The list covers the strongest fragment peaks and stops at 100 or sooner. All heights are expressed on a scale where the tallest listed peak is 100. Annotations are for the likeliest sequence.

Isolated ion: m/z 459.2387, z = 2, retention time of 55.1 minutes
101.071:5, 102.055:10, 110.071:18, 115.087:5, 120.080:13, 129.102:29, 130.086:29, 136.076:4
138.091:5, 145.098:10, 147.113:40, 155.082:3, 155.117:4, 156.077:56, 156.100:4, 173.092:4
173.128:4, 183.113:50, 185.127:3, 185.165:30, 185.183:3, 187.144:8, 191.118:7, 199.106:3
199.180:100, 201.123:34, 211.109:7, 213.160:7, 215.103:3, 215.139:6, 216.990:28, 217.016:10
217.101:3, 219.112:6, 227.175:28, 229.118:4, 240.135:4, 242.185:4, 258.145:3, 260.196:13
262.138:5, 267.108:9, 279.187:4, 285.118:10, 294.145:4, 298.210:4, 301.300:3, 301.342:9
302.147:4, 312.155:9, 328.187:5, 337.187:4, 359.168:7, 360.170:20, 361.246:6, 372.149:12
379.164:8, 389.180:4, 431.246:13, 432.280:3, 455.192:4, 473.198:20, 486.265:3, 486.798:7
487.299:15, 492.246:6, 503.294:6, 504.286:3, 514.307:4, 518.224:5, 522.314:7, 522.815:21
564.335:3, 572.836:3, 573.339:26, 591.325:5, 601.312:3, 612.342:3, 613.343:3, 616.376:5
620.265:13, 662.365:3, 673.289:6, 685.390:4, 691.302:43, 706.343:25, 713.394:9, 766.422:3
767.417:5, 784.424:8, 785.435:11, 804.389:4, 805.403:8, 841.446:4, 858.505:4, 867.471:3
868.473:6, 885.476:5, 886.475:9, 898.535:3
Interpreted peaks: y1 +H at 156.077; y2 +E at 285.118; y3 +S at 372.149; y4 +T at 473.198; y5 +F at 620.265; y6 +A at 691.302; y7 +I at 804.389; b2 +LI at 227.175; b3 +A at 298.210; y2-H2O at 267.108; y4-H2O at 455.192; y6-H2O at 673.289; a2 at 199.180; imm. E at 102.055; imm. H at 110.071; imm. F at 120.080
Best candidate: LIAFTSEH
Conf.: 99%
Chemical formula: C42H64N10O13
Error: -2.8 ppm
Backbone bonds with an ion: 7 of 7
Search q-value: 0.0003
Protein's organism: Mus musculus
Order not shown by the fragments: none

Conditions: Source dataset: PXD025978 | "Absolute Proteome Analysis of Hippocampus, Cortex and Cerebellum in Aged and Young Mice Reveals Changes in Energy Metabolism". Species sampled: Mus musculus. Sample details: strain: C57BL/10J; extract: SDS lysate, MED FASP LysC and trypsin digest. The protease used was trypsin. The fragmentation method was HCD, and the measurements were made on Q Exactive HF.